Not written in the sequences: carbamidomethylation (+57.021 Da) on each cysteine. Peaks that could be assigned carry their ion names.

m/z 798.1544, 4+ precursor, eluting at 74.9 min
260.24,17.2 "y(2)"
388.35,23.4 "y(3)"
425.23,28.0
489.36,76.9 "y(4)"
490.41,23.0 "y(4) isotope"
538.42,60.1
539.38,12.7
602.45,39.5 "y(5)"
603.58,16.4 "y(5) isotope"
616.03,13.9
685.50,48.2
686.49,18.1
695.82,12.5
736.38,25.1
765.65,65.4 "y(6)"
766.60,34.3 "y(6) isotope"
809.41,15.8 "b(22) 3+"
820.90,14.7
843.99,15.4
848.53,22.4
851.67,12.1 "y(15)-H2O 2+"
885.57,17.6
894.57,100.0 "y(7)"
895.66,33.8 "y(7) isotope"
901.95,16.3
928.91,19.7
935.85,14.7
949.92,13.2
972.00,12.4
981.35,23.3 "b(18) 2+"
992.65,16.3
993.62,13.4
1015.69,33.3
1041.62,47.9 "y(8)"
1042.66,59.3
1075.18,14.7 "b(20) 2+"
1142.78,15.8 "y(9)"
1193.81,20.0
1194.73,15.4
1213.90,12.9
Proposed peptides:
1. KSVEDLRNNVESVSQTSSSTFEYITQLK, highly likely, 90%
Mods: none | Formula: C136H221N37O51

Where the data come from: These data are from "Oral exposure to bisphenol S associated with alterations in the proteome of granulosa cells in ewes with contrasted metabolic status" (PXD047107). Taxonomy: Ovis aries. The study examines how chronic oral bisphenol S exposure (0 or 50 µg/kg/day) affects the granulosa cell proteome of ewes on restricted or well-fed diets, in a 2x2 design with 4 pooled biological replicates per group. Protease for the digest: trypsin. Which instrument? LTQ Orbitrap Velos. Low-resolution MS/MS; allow 0.5 m/z on fragment masses.